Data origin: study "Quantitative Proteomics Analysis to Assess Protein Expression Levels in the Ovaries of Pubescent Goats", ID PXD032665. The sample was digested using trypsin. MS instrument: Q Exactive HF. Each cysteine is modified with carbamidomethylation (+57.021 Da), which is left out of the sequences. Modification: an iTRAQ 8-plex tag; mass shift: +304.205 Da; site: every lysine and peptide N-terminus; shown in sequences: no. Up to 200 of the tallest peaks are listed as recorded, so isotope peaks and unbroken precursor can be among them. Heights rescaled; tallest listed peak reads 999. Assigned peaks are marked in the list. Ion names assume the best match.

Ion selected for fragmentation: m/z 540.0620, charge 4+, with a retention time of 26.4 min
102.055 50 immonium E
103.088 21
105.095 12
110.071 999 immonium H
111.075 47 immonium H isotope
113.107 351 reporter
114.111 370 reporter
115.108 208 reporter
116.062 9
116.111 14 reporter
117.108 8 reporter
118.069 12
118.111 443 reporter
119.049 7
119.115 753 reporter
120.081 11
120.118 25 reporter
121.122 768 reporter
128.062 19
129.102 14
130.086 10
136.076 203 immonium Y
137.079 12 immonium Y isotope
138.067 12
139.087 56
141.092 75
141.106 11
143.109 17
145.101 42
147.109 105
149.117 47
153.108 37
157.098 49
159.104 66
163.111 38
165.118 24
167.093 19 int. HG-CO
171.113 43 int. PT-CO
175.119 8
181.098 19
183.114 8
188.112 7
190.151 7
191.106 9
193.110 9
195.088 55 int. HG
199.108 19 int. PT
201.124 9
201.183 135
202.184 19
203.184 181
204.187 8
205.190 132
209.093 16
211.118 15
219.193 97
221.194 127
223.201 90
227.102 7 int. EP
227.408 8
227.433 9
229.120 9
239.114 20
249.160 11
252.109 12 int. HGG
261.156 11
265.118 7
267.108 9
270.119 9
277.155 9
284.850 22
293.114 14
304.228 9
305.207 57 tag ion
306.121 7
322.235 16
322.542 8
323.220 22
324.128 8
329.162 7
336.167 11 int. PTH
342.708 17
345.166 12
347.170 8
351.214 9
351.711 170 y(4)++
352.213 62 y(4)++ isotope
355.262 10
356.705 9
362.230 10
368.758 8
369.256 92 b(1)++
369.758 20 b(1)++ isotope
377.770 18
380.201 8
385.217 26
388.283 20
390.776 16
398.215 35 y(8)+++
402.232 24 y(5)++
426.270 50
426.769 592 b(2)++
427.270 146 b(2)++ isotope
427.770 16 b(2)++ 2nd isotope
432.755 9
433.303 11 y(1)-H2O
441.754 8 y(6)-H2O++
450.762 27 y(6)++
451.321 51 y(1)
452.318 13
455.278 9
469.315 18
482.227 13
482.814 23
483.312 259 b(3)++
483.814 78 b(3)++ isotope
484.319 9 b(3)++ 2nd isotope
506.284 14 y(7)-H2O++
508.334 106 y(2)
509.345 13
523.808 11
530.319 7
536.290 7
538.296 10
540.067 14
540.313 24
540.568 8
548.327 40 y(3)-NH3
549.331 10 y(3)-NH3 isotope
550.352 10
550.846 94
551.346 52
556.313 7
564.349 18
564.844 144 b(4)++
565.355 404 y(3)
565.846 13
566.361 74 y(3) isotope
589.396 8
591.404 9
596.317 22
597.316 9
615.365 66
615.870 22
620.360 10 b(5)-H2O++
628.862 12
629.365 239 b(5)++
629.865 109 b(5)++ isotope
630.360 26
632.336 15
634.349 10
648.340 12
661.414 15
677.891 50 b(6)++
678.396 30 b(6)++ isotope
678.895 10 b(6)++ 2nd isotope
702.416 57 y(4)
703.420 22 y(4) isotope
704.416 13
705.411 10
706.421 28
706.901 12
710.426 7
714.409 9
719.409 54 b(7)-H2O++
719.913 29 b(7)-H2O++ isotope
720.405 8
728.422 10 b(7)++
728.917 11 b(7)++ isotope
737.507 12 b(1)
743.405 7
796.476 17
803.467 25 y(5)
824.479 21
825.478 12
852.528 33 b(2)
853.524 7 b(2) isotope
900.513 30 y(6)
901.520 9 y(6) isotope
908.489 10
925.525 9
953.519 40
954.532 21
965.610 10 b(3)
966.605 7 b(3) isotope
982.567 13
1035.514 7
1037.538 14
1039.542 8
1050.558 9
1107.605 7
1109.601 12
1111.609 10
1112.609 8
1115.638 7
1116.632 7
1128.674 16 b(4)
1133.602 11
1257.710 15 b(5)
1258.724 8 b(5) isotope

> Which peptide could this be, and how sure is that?
KDLYEPTHGGK (0.99)

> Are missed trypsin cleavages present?
1; cleavage was missed after K1.

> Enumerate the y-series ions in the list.
y1, y2, y3, y4, y5, y6 and y8.